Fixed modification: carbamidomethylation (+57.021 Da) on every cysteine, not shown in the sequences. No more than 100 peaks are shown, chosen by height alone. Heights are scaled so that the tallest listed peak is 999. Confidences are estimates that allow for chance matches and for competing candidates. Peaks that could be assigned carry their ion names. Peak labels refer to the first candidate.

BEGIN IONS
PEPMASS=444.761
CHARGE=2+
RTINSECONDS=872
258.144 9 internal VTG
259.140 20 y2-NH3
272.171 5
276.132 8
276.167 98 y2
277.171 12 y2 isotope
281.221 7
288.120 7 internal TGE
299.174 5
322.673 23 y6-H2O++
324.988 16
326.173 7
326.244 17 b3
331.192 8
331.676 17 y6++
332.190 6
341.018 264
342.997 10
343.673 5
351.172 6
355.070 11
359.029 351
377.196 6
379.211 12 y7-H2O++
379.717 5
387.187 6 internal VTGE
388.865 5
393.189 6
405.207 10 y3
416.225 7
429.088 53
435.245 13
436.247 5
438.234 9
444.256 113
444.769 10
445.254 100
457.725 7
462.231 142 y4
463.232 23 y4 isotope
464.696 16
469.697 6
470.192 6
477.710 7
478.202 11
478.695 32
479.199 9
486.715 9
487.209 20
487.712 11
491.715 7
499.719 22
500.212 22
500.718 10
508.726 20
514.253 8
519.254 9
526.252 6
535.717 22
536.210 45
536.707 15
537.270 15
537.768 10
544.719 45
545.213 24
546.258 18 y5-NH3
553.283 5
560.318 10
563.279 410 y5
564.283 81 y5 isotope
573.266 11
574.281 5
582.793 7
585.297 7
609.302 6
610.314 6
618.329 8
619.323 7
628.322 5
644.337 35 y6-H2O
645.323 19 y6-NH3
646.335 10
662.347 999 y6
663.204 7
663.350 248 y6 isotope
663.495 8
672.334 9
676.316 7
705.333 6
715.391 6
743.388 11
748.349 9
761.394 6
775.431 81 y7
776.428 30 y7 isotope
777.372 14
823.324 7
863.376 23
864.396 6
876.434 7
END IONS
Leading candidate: LIVTGETR
Chance of being right: 99%
Modifications: none
Formula: C38H69N11O13
Theoretical neutral mass: 887.5076 Da
Explained intensity: 58%
Bond coverage: 6 of 7

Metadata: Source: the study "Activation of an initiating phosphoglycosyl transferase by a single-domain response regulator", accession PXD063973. The biological source of the sample is Myxococcus xanthus DK 1622. Recorded for this sample: strain: DK1622 background; material: cells. The peptides come from proteins digested with trypsin. Spectra were recorded on Orbitrap Exploris 480 using HCD fragmentation.